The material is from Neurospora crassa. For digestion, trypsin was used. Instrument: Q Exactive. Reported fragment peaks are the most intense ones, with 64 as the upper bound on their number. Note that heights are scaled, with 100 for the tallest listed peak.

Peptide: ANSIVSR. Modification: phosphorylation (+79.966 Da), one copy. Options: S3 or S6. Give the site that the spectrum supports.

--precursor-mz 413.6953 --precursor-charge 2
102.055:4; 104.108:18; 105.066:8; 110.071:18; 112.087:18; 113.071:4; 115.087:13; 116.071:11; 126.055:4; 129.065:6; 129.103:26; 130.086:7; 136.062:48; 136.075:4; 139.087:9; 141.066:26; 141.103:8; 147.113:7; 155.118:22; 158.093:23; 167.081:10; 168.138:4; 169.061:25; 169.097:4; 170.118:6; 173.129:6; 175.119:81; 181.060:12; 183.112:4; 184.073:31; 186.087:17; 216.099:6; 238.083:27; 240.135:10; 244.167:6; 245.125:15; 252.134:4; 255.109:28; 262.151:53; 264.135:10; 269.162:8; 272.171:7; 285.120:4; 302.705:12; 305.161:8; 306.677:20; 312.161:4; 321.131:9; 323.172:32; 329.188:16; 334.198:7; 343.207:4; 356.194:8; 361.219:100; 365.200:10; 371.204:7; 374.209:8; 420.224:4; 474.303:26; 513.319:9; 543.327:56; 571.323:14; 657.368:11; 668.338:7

ion(s): y2 at 262.151, y3 at 361.219 and y4 at 474.303 | fits: S3 | does not fit: S6. The site is S3, and the peptide is written ANS[+79.9663]IVSR.

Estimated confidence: very strong, 99%
Assignments: immonium R-NH3 = 112.087 | a2 = 158.093 | b2-NH3 = 169.061 | y1 = 175.119 | b2 = 186.087 | y2-NH3 = 245.125 | b3-H3PO4 = 255.109 | y2 = 262.151 | y6-H3PO4(2+) = 329.188 | y3-H2O = 343.207 | y3 = 361.219 | y4 = 474.303 | y5-H3PO4 = 543.327 | y6-H3PO4 = 657.368